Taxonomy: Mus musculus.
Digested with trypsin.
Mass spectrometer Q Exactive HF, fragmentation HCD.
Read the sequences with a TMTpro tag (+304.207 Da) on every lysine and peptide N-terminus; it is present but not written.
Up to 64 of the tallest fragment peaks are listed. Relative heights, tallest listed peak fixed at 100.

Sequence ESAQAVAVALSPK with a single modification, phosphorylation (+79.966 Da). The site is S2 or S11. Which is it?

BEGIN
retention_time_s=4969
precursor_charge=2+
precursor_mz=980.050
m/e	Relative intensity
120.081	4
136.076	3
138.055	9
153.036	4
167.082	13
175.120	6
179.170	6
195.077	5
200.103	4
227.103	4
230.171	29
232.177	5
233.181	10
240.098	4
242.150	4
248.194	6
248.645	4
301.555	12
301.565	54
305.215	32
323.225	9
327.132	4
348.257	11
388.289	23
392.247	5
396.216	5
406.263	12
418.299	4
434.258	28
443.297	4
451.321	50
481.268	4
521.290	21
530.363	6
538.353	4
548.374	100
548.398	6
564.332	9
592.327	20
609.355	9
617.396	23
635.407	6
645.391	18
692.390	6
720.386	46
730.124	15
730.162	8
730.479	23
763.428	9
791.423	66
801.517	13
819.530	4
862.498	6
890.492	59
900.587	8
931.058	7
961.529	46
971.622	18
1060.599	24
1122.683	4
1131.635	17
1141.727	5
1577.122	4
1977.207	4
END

b5 at 791.423, b6 at 890.492 and b7 at 961.529 will fit S11 but will not fit S2. The answer is S11, corresponding to ESAQAVAVALS[Phospho]PK.

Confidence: secure
Explained peaks: int AQ at 200.103; int AVA at 242.150; intact tag at 305.215; a1 at 406.263; b1 at 434.258; y1 at 451.321; b2 at 521.290; y2-H2O at 530.363; y2 at 548.374; a3 at 564.332; b3 at 592.327; y3-H3PO4 at 617.396; a4 at 692.390; b4 at 720.386; y4-H3PO4 at 730.479; y12^2 at 763.428; b5 at 791.423; y5-H3PO4 at 801.517; a6 at 862.498; b6 at 890.492; y6-H3PO4 at 900.587; precursor-H3PO4^2 at 931.058; b7 at 961.529; y7-H3PO4 at 971.622; b8 at 1060.599; b9 at 1131.635; y9-H3PO4 at 1141.727